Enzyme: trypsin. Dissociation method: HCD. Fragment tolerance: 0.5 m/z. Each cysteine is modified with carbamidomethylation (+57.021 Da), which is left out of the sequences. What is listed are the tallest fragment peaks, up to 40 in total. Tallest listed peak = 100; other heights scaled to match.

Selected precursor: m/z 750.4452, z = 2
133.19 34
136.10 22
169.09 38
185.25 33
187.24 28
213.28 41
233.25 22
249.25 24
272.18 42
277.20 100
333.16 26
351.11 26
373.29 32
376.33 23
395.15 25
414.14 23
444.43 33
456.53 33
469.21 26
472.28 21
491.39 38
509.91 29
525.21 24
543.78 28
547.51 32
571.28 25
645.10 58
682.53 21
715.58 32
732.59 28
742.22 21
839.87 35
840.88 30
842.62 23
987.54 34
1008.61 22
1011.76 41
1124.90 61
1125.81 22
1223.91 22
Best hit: LYVLGDPAQVLALK - secure, 99%
Chemical formula: C71H118N16O19
Monoisotopic mass: 1498.8759 Da
Precursor mass error: -0.0 ppm
Explained intensity: 34%
Cleavages seen: 6 of 13
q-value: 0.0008
From protein: Ribosome maturation factor RimM (rimM, Q9RSW1)
Protein positions: 30-43
Observed mass: 1498.876 Da
Order taken from the database: L1-Y2, G5-D6, P7-Q9, L11-K14
Explained peaks:
| m/z | ion |
|---|---|
| 277.20 | b2 |
| 1124.90 | y11 |
| 1011.76 | y10 |
| 839.87 | y8 |
| 444.43 | y4 |
| 543.78 | y5 |
| 469.21 | y9-18(2+) |
| 249.25 | a2 |
| 376.33 | b3 |
| 1125.81 | y11+i |
| 1223.91 | y12 |
| 136.10 | Imm-Y |